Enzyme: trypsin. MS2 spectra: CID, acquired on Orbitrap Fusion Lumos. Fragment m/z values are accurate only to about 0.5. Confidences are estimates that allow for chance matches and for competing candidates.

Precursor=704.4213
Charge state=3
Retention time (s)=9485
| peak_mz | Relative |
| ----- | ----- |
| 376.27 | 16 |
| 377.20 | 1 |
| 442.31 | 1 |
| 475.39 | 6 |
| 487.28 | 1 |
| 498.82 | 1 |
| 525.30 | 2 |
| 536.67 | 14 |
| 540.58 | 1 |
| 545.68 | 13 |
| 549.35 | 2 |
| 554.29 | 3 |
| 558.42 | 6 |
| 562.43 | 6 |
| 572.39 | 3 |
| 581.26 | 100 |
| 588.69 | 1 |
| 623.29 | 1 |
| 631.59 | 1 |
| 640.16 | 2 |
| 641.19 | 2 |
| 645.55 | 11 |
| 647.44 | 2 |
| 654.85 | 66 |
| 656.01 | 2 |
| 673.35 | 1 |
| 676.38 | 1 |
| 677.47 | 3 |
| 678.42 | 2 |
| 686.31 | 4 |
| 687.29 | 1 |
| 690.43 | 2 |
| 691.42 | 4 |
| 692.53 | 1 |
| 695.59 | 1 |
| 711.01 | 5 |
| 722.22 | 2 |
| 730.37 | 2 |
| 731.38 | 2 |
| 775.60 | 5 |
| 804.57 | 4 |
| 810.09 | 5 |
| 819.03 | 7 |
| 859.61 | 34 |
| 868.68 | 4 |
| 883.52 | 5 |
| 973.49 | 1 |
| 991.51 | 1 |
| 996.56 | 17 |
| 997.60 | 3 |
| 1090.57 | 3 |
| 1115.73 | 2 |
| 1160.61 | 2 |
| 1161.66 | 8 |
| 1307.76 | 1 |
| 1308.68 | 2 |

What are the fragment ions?
376.27 y1 +K(+229.16), 475.39 y2 +V, 562.43 y3 +S, 691.42 y4 +E, 804.57 y5 +I, 1115.73 y8 +PTL, 558.42 y8++, 883.52 b5, 996.56 b6 +I, 1307.76 b9 +PTL, 654.85 b9++, 711.01 b10++ +I, 819.03 b12++ +ES, 549.35 y8-H2O++, 645.55 b9-H2O++, 810.09 b12-H2O++, 859.61 b13-H2O++, 377.20 y1 M+1, 692.53 y4 M+1, 997.60 b6 M+1

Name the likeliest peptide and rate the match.
(+229.16)-QWPELIPTLIESVK(+229.16) 0.99

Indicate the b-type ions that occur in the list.
b5, b6, b9, b10 and b12.

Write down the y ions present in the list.
y1, y2, y3, y4, y5 and y8.